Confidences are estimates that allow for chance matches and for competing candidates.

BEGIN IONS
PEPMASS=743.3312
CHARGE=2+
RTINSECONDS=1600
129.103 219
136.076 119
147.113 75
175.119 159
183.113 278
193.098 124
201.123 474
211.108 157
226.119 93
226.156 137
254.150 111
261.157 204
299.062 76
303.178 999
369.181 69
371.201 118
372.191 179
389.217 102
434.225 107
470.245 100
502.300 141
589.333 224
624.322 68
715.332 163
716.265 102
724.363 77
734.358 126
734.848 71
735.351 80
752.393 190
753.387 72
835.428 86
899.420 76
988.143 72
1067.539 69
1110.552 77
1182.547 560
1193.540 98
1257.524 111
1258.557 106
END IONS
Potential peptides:
1) EVDDQM[Oxidation]YSIQNK (almost certain, 99%)
PTMs: oxidation on M6
Chemical formula: C61H96N16O25S
Theoretical neutral mass: 1484.6453 Da
Precursor error: +1.7 ppm
Explained intensity: 35%
Cleavages seen: 6 of 11
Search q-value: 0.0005
Stretches of unproven order: E1-M6
Matched peaks:
a2 201.123
y5 589.333
y1-H2O 129.103
y2 261.157
y6 752.393
y3-NH3 372.191
b2-H2O 211.108
y4 502.300
imm Y 136.076
y3 389.217
b6-H2O 716.265
y10-CH4SO 1193.540
y1 147.113

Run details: The enzyme used for digestion was trypsin. Data were collected on Q Exactive HF.